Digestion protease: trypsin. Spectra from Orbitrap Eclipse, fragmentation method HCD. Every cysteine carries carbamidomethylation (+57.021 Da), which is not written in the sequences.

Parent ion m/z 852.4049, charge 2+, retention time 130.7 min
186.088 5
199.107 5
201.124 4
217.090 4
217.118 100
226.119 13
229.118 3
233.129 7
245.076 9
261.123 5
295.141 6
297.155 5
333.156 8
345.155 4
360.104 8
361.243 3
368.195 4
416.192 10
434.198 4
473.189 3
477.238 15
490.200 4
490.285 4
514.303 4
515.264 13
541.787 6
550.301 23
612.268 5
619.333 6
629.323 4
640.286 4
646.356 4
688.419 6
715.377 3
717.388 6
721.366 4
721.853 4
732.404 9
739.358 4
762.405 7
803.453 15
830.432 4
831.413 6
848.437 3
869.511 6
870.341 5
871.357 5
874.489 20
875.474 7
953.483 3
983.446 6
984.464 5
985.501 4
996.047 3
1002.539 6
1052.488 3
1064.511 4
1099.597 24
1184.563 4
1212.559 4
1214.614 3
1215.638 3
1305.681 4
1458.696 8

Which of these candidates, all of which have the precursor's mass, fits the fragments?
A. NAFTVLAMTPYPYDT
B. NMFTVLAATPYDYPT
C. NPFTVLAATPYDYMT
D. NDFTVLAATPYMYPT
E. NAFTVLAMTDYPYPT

Answer: E, NAFTVLAMTDYPYPT. The number of matched b and y ions is 6 for A, 3 for B, 0 for C, 1 for D and 10 for E.

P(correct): 99%
Assigned peaks: b2+ = 186.088, y2-H2O+ = 199.107, y2+ = 217.118, b3+ = 333.156, b4-H2O+ = 416.192, b4+ = 434.198, y4+ = 477.238, b5-H2O+ = 515.264, b6-NH3+ = 629.323, y5+ = 640.286, b6+ = 646.356, b7+ = 717.388, b8-H2O+ = 830.432, b8-NH3+ = 831.413, b8+ = 848.437, b10+ = 1064.511